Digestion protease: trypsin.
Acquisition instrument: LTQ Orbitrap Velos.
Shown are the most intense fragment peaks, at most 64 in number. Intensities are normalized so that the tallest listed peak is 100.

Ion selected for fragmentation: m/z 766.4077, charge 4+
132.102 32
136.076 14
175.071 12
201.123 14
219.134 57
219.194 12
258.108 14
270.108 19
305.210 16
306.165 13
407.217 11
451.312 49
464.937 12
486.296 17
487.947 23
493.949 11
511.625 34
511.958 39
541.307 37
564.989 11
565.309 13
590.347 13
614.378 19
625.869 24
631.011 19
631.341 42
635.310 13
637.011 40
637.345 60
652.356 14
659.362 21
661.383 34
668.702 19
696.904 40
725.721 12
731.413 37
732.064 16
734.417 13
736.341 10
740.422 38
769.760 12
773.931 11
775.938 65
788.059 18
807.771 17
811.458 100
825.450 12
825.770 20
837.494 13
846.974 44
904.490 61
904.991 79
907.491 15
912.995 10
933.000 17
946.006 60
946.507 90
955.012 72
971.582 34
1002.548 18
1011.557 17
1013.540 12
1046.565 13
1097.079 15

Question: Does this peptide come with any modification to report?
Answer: Yes. Present: an iTRAQ 8-plex tag on the N-terminus and an iTRAQ 8-plex tag on K2.

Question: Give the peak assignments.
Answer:
132.102 → y1
219.134 → y2
306.165 → y3
407.217 → y4
590.347 → b5²⁺
625.869 → b6²⁺
661.383 → b7²⁺
696.904 → b8²⁺
740.422 → b9²⁺
775.938 → b10²⁺
811.458 → b11²⁺
846.974 → b12²⁺
904.490 → b13²⁺
955.012 → b14²⁺
1011.557 → b15²⁺
201.123 → y2-H2O
731.413 → b9-H2O²⁺
946.006 → b14-H2O²⁺
946.507 → b14-NH3²⁺
1002.548 → b15-H2O²⁺
1046.565 → b16-NH3²⁺
1097.079 → b17-NH3²⁺
175.071 → int. SS
258.108 → int. AAD
305.210 → cleaved tag
904.991 → b13²⁺ iso1

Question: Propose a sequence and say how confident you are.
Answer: (itraq8)-QK(itraq8)DQAAAASAAADTISTLDAFTSSL
Confidence: very high, 99%

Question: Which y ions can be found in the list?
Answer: y1, y2, y3 and y4.

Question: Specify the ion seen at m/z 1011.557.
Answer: The identity of the m/z 1011.557 peak is b15²⁺: the first 15 residues (QKDQAAAASAAADTI), charge 2+.